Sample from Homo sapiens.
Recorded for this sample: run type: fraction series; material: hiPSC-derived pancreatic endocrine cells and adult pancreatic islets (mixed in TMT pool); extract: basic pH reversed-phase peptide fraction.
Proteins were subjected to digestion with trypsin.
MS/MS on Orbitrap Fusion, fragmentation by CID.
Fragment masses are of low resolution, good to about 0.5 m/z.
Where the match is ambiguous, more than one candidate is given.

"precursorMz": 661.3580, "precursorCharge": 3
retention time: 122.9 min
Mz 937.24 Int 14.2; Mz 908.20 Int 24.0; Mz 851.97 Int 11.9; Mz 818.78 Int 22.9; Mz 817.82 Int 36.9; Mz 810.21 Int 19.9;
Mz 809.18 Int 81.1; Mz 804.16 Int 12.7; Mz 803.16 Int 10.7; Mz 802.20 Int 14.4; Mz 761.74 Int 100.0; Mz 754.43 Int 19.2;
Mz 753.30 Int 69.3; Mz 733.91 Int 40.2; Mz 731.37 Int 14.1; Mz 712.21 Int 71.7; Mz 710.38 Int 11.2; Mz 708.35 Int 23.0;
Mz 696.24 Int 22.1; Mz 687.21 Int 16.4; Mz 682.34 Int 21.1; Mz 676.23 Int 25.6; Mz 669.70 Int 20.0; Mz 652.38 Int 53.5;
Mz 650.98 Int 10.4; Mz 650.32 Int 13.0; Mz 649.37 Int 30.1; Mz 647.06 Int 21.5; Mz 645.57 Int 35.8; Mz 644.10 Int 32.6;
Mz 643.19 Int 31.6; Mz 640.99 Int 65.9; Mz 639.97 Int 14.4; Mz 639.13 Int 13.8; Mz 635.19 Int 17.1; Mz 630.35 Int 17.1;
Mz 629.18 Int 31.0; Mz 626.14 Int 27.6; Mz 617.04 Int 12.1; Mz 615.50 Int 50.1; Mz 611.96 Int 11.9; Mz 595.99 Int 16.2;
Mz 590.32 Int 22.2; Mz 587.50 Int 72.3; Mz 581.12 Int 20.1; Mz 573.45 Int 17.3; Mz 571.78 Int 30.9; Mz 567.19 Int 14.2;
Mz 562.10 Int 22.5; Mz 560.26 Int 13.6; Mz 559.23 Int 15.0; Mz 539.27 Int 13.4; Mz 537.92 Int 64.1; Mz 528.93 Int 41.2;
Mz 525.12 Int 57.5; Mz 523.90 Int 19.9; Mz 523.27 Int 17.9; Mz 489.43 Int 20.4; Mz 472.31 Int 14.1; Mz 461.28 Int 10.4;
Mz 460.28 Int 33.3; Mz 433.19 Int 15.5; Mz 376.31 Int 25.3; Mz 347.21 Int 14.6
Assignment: (+229.16)-ELPIAPSHVIEMSSSR
Posterior probability: 99%
Modified residues: a TMT 6/10/11-plex tag on the N-terminus; Molecular formula: C83[13C]4H145N22[15N]O27S; Monoisotopic mass: 1981.0506 Da; Mass error: +0.8 ppm; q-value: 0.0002; Source protein: RNA-binding protein 33 (RBM33, Q96EV2); Taxon: Homo sapiens; Neutral mass: 1981.052 Da; Order not shown by the fragments: E1-I4, P6-S7, M12-S13, S14-R16
What each peak is: 567.19 = y5; 696.24 = y6 +E; 809.18 = y7 +I; 908.20 = y8 +V; 523.27 = y9++ +H; 615.50 = y11++ +PS; 650.98 = y12++ +A; 682.34 = b4; 753.30 = b5 +A; 537.92 = b8++ +PSH; 587.50 = b9++ +V; 644.10 = b10++ +I; 708.35 = b11++ +E; 817.82 = b13++ +MS; 754.43 = b5 isotope; 810.21 = y7 isotope